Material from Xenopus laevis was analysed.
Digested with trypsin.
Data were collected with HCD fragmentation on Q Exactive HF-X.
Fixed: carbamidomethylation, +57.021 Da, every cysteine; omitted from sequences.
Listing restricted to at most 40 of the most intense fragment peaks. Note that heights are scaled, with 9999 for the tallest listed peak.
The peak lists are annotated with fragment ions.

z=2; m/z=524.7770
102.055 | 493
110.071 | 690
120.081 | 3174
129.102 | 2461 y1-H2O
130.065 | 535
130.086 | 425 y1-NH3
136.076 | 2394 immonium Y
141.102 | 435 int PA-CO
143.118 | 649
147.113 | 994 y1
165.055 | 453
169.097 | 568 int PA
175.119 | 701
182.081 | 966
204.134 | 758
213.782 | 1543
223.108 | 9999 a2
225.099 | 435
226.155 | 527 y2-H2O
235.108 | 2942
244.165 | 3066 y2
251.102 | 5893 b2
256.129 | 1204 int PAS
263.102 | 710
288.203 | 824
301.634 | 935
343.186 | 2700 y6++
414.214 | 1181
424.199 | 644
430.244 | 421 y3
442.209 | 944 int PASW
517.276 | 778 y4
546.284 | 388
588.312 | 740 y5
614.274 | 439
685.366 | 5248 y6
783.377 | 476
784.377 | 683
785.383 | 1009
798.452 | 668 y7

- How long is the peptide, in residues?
  It contains 9 residues.

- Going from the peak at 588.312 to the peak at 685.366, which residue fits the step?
  Peak-to-peak difference 97.054; matches proline (P), residue mass 97.053.

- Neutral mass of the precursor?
  1047.539 Da, the result of (m/z minus 1.00728) times 2.

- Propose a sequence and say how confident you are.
  1) SYLPASWPK - very high

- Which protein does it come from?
  Plasma kallikrein B1 isoform X1 (klkb1.L, A0A8J1M5A3), residues 61 to 69.

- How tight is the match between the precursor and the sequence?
  The m/z should be 524.7767 in theory, so the error is +0.5 ppm.

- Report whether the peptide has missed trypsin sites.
  Count: 0.